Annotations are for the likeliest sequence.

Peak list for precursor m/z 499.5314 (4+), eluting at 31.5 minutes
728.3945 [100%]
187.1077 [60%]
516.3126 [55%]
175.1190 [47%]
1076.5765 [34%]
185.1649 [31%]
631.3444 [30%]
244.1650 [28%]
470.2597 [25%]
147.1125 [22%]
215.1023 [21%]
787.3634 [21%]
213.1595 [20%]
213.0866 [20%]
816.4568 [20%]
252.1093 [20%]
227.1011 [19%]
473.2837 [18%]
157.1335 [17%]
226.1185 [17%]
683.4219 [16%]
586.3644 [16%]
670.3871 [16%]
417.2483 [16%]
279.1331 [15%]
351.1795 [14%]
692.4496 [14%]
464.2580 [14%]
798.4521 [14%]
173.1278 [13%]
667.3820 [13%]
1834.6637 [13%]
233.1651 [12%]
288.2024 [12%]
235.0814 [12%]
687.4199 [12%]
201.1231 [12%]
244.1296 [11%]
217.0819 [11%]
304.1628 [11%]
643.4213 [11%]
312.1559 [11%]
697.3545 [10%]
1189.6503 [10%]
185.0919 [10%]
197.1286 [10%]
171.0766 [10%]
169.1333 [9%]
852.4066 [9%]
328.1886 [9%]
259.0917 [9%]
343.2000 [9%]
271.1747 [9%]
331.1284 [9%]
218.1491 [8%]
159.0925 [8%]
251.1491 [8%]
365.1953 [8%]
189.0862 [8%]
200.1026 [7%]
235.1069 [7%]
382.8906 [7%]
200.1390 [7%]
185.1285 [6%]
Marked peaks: y6 728.3945 | y4 516.3126 | y1 175.1190 | y9 1076.5765 | y5 631.3444 | b2-NH3 227.1011 | b2-H2O 226.1185 | y3 417.2483 | internal VNH 351.1795 | b2 244.1296 | y2 304.1628 | internal PDV 312.1559 | y10 1189.6503 | internal DVL 328.1886 | b3 343.2000 | internal NHL 365.1953
Sequence: KDVLVNHLGYKPDVLER (prob. 99%)
Molecular formula: C90H147N25O26; Theoretical neutral mass: 1994.0949 Da; Backbone bonds with an ion: 10 of 16; From protein: Glutamate pyruvate transaminase (MMYC01_200025, A0A150ASR7); Protein positions: 87-103; Neutral mass: 1994.096 Da; Residues the ladder does not order: K1-D2, L4-H7, G9-K11

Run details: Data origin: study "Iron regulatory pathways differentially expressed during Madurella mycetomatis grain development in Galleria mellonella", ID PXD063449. This sample is of Madurella mycetomatis origin. The sample: strain: MM55; material: mycelia; treatment: iron limitation; time: 7 days; medium: iron-deplete yeast nitrogen base with glucose and glutamine, pH 6.5; extract: SDS lysate, FASP tryptic digest. The digestion used trypsin. Tandem mass spectra were obtained on Q Exactive by means of HCD fragmentation.